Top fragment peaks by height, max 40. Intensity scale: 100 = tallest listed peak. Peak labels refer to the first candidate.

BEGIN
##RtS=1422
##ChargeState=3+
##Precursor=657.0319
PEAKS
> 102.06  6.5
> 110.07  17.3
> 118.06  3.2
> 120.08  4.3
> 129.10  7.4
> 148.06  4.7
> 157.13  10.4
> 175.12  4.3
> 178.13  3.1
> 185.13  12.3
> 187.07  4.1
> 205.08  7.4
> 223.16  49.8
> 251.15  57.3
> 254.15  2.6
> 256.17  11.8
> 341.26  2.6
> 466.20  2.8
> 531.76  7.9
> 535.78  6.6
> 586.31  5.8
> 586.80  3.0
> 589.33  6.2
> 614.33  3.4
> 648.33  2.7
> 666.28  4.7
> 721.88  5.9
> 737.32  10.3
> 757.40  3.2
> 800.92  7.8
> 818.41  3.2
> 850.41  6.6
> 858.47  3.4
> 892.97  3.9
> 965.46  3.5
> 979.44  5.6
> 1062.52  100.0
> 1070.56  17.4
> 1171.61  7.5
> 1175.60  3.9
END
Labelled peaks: [(175.12, "y1 +R"), (858.47, "y7"), (1070.56, "y9 +PD"), (535.78, "y9^2"), (1171.61, "y10 +T"), (586.31, "y10^2"), (721.88, "y13^2 +GTI"), (757.40, "y14^2 +A"), (800.92, "y15^2 +S"), (185.13, "b2 +LA"), (256.17, "b3 +A"), (157.13, "a2"), (102.06, "Imm-E")]
Potential peptides: {"LAAISAGTITPDQEKALNR": "very high, 99%"}
Mods: none; Bond coverage: 9 of 18; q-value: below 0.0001; From protein: Tetratricopeptide TPR_2 repeat protein (Amuc_1943, B2UNP0)
Another precursor seems to contribute: DAAHAAEALEEGE (2+, m/z 656.79): y1 148.06, b2 187.07, y2 205.08, b7 666.28, b8 737.32, b9 850.41, b10 979.44

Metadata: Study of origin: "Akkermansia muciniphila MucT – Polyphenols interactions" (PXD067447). Taxonomy: Akkermansia muciniphila ATCC BAA-835. Experimental condition: strain: MucT (ATCC BAA-835); material: cells; medium: basal medium; treatment: vehicle control; time: 12 h. Digest: trypsin. MS/MS on Orbitrap Exploris 480, fragmentation by HCD.